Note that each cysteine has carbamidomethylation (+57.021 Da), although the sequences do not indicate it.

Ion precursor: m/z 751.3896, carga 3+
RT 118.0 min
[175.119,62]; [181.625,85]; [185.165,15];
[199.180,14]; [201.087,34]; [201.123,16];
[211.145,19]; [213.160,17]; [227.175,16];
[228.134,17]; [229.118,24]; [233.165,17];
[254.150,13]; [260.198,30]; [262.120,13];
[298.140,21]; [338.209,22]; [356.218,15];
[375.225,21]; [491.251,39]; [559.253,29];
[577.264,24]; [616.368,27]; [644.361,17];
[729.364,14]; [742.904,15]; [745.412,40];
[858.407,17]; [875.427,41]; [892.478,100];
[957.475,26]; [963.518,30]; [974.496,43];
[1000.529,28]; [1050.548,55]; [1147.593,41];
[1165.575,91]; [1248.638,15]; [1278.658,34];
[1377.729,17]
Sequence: EAVNYGLQVLDSAFEQLDIK
Conf.: 0.99
Theoretical neutral mass: 2251.1372 Da
Mass error: +4.3 ppm
Intensity explained: 63%
Bond coverage: 12 of 19
Assigned peaks:
185.165: int(VL-CO)
201.087: b2
201.123: int(LD-CO)
213.160: int(VL)
228.134: int(QV)
229.118: int(LD)
260.198: y2
375.225: y3
559.253: b5-H2O
577.264: b5
616.368: y5
729.364: b7-H2O
745.412: y6
858.407: b8-NH3
875.427: b8
892.478: y7
957.475: b9-NH3
963.518: y8
974.496: b9
1050.548: y9
1165.575: y10
1278.658: y11
1377.729: y12

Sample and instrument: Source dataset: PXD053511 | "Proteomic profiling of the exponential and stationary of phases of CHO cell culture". Organism: Cricetulus griseus. The sample: strain: CHO-K1GS (non-antibody producing); material: cell pellet; medium: CD FortiCHO with 4 mM L-glutamine; treatment: cycloheximide before harvest; dose: 100 µg/ml for 5 min; time: 96 h (exponential phase). The digestion used trypsin. Spectra from Orbitrap Eclipse, fragmentation method HCD.